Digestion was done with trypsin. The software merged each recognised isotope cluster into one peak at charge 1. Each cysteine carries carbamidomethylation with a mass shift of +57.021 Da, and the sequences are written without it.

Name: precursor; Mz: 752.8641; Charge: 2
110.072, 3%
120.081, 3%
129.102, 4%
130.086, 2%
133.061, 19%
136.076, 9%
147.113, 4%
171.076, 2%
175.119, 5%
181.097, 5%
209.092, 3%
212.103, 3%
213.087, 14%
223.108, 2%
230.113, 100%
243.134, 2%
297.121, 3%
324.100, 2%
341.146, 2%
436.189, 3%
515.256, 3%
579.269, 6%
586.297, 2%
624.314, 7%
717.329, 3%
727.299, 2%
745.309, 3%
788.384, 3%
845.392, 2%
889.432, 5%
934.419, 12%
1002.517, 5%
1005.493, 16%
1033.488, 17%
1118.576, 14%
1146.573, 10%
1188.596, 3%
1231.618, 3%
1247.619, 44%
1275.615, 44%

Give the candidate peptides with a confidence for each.
1. YCVRPNSGVLEPN 99%

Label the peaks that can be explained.
mz,ion
133.061,y1
230.113,y2
324.100,b2
579.269,b4
934.419,b8
1033.488,b9
1146.573,b10
1275.615,b11
212.103,y2-H2O
213.087,y2-NH3
341.146,y3-H2O
1005.493,a9
1118.576,a10
1247.619,a11
243.134,internal-LE
136.076,Imm-Y

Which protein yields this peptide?
SFRICE_011249 (SFRICE_011249, A0A2H1VV92, Spodoptera frugiperda), residues 54 to 66; it is shared, with other genes numbering 1.

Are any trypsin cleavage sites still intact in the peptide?
Zero missed sites.

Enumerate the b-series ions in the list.
b2, b4, b8, b9, b10 and b11.